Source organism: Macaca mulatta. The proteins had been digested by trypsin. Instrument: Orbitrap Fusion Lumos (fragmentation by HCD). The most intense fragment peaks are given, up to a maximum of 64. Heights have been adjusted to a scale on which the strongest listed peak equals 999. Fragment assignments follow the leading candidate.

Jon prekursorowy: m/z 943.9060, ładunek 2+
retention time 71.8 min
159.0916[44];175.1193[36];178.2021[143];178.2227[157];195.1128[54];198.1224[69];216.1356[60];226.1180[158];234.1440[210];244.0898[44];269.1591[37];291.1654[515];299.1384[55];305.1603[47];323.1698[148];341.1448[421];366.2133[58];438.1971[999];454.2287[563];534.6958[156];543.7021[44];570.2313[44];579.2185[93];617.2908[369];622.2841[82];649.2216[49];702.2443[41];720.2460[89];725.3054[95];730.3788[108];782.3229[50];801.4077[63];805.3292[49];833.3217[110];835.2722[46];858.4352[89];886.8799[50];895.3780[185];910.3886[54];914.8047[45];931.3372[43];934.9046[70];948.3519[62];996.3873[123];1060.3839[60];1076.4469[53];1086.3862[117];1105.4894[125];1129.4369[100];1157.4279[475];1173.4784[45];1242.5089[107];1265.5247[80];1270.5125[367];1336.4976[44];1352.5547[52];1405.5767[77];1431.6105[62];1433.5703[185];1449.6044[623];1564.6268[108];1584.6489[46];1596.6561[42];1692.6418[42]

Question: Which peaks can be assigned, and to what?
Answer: 234.1440 y2; 291.1654 y3; 454.2287 y4; 617.2908 y5; 730.3788 y6; 801.4077 y7; 858.4352 y8; 1105.4894 y10; 1265.5247 y11; 1352.5547 y12; 1449.6044 y13; 725.3054 y13^2; 1564.6268 y14; 895.3780 y16^2; 195.1128 b2; 323.1698 b3; 438.1971 b4; 622.2841 b6; 782.3229 b7; 1086.3862 b10; 1157.4279 b11; 1270.5125 b12; 1433.5703 b13; 1596.6561 b14; 216.1356 y2-H2O; 1431.6105 y13-H2O; 886.8799 y16-NH3^2; 305.1603 b3-H2O; 1129.4369 a11; 1405.5767 a13; 934.9046 p-H2O^2; 198.1224 int. PQ-CO; 226.1180 int. PQ; 244.0898 int. QD; 341.1448 int. PQD

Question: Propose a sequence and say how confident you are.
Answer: PPQDPSC[Carbamidomethyl]C[Carbamidomethyl]SGALYYGSK
Assignment confidence: 99%
Also possible: nothing close

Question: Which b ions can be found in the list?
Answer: b2, b3, b4, b6, b7, b10, b11, b12, b13 and b14.